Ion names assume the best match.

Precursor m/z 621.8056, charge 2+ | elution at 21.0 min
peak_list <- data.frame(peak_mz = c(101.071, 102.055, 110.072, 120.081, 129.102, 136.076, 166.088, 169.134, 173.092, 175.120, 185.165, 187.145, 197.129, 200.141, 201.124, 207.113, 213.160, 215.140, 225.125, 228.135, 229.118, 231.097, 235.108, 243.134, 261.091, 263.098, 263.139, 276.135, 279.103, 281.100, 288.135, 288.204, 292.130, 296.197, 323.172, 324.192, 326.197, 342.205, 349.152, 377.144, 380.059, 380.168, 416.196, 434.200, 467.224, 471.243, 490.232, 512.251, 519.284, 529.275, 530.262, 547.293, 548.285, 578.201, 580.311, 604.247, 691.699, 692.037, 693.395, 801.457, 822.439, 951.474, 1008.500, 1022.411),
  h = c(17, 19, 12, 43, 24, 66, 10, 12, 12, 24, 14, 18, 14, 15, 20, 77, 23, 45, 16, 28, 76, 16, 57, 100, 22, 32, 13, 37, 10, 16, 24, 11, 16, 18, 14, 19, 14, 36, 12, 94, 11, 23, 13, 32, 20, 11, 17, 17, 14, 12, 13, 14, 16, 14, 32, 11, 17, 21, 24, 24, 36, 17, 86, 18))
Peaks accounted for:
175.120: y1
467.224: y3
580.311: y4
693.395: y5
822.439: y6
951.474: y7
1008.500: y8
235.108: b2
292.130: b3
207.113: a2
519.284: int EIIY
102.055: E immonium
136.076: Y immonium
Plausible peptides:
- AYGEEIIYER, probability 99%
Calculated mass: 1241.5928 Da
Error: +3.1 ppm
Explained intensity: 29%
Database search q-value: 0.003
Stretches of unproven order: A1-Y2, Y8-E9

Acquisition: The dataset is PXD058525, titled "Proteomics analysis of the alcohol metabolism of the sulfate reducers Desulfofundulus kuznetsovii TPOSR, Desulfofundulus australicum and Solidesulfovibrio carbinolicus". Experimental condition: organism: Desulfofundulus kuznetsovii; strain: TPOSR; material: cells; genotype: wild type; treatment: electron donor: butanol; dose: 5 mM; medium: sulfate basal medium with cobalt and vitamin B12; time: mid-exponential phase; setting: 55 °C. Enzyme used for proteolysis: trypsin. The measurements used Orbitrap Exploris 480 as the mass spectrometer and HCD for fragmentation.